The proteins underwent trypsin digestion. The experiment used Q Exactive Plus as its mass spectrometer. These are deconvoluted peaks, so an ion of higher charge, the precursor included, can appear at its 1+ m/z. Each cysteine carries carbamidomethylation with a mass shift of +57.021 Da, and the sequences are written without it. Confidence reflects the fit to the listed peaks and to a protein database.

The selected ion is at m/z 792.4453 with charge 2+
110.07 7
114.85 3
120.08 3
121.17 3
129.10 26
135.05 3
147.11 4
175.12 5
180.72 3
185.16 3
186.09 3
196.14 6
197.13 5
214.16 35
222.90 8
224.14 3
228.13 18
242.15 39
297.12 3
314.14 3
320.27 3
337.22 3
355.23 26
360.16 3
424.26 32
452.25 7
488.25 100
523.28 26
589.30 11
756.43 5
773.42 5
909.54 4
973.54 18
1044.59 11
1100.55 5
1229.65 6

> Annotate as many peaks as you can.
| m/z | ion |
|---|---|
| 147.11 | y1 +K |
| 488.25 | y4 +PPM[Oxidation] |
| 589.30 | y5 +T |
| 773.42 | y7 +IA |
| 973.54 | y9 +TV |
| 1229.65 | y12 +NAA |
| 242.15 | b2 +QL |
| 355.23 | b3 +L |
| 129.10 | y1-H2O |
| 424.26 | y4-CH4SO |
| 909.54 | y9-CH4SO |
| 224.14 | b2-H2O |
| 337.22 | b3-H2O |
| 452.25 | b4-NH3 |
| 523.28 | b5-NH3 |
| 214.16 | a2 |
| 186.09 | NA internal |
| 228.13 | LN internal |

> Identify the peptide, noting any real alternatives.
{"QLLNAATVIATPPM[Oxidation]K": "99%"}

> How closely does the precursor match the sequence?
Calc. m/z 792.4449, error +0.5 ppm.